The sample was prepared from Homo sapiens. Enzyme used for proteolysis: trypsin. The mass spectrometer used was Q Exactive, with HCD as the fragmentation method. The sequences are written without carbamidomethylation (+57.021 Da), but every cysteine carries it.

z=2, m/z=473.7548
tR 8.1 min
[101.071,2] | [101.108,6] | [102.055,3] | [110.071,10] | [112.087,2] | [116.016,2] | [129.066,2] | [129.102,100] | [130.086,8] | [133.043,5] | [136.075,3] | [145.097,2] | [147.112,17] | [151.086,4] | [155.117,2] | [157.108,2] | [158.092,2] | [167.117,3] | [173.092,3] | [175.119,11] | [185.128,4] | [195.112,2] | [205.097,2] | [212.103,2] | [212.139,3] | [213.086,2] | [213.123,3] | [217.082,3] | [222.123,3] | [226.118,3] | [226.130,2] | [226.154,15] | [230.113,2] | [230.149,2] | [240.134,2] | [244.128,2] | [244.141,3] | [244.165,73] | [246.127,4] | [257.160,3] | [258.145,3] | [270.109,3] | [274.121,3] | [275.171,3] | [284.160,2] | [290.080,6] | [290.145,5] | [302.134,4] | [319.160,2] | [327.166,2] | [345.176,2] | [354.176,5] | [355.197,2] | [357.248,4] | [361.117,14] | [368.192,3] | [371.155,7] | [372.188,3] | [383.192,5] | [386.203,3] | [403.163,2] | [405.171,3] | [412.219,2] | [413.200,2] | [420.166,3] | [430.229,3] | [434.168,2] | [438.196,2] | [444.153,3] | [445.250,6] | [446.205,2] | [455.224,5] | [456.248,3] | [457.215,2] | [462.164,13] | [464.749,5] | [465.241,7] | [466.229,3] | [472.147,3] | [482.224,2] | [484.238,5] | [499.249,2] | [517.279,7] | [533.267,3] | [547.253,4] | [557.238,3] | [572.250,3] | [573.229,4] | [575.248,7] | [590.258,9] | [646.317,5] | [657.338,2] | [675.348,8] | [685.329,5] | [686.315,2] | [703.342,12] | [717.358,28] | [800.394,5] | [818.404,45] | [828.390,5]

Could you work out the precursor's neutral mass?
945.495 Da, i.e. (m/z − 1.00728) × 2.

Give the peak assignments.
147.112 is y1, 244.165 is y2, 357.248 is y3, 517.279 is y4, 646.317 is y5, 717.358 is y6, 818.404 is y7, 230.149 is b2, 430.229 is b4, 590.258 is b5, 703.342 is b6, 800.394 is b7, 129.102 is y1-H2O, 130.086 is y1-NH3, 226.154 is y2-H2O, 212.139 is b2-H2O, 213.123 is b2-NH3, 284.160 is b3-NH3, 412.219 is b4-H2O, 413.200 is b4-NH3, 572.250 is b5-H2O, 573.229 is b5-NH3, 685.329 is b6-H2O, 686.315 is b6-NH3, 101.108 is a1, 675.348 is a6, 464.749 is p-H2O 2+, 465.241 is p-NH3 2+, 145.097 is int. TA-CO, 173.092 is int. TA, 246.127 is int. CI-CO, 274.121 is int. CI, 290.080 is int. EC, 302.134 is int. TAE, 361.117 is int. AEC, 403.163 is int. ECI, 462.164 is int. TAEC, 102.055 is imm(E), 133.043 is imm(C(cam))

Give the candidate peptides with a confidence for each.
KTAECIPK (prob. 99%)

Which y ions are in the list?
y1, y2, y3, y4, y5, y6 and y7.